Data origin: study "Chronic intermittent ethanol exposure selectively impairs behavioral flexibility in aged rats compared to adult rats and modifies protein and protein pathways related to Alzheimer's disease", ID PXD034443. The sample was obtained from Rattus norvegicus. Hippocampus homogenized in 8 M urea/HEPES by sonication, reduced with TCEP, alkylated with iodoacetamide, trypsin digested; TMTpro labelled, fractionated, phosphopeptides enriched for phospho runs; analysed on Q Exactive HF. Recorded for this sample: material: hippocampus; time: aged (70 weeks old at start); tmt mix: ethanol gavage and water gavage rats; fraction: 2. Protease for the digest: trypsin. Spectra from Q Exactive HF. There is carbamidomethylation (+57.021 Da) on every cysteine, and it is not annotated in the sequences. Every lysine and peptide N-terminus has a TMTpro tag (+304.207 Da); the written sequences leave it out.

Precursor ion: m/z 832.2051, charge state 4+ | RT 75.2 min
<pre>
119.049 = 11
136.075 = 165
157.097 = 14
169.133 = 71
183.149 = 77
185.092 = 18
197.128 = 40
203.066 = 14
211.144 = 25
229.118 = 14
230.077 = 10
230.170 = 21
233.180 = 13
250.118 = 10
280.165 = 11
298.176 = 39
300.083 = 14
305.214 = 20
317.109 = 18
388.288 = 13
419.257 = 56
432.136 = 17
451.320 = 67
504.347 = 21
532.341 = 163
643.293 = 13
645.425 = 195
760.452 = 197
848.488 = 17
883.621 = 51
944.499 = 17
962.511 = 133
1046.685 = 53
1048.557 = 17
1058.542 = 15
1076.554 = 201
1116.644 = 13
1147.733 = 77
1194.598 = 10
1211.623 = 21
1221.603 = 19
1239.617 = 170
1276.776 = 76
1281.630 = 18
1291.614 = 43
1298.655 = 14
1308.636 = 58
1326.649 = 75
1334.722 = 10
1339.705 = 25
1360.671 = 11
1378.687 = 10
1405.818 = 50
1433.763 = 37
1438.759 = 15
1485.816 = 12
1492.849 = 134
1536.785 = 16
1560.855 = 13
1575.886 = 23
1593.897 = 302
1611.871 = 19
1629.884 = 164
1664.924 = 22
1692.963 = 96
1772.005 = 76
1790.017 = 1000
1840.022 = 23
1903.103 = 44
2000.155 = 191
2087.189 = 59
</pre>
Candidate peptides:
#1 NILDSDNYSPIPVTSEETYKK: very strong
Calculated mass: 3324.7911 Da
Mass error: +0.1 ppm
Intensity explained: 89%
Bond coverage: 19 of 20
Observed mass: 3324.791 Da
Peaks accounted for:
immonium Y	136.075
int(SP-CO)	157.097
int(PV-CO)	169.133
int(PI-CO)	183.149
int(SP)	185.092
int(PV)	197.128
int(DS)	203.066
int(PI)	211.144
int(LD)	229.118
int(DN)	230.077
int(SPI-H2O)	280.165
int(SPI)	298.176
whole tag	305.214
int(SDN)	317.109
b1	419.257
int(DSDN)	432.136
y1	451.320
a2	504.347
b2	532.341
int(PVTSEE)	643.293
b3	645.425
b4	760.452
y2	883.621
b6-H2O	944.499
b6	962.511
y3	1046.685
a7	1048.557
b7-H2O	1058.542
b7	1076.554
y4	1147.733
a8	1211.623
b8-H2O	1221.603
b8	1239.617
y5	1276.776
a9	1298.655
b9-H2O	1308.636
b9	1326.649
y6	1405.818
y7	1492.849
b11	1536.785
y8-H2O	1575.886
y8	1593.897
y9	1692.963
y10-H2O	1772.005
y10	1790.017
y11	1903.103
y12	2000.155
y13	2087.189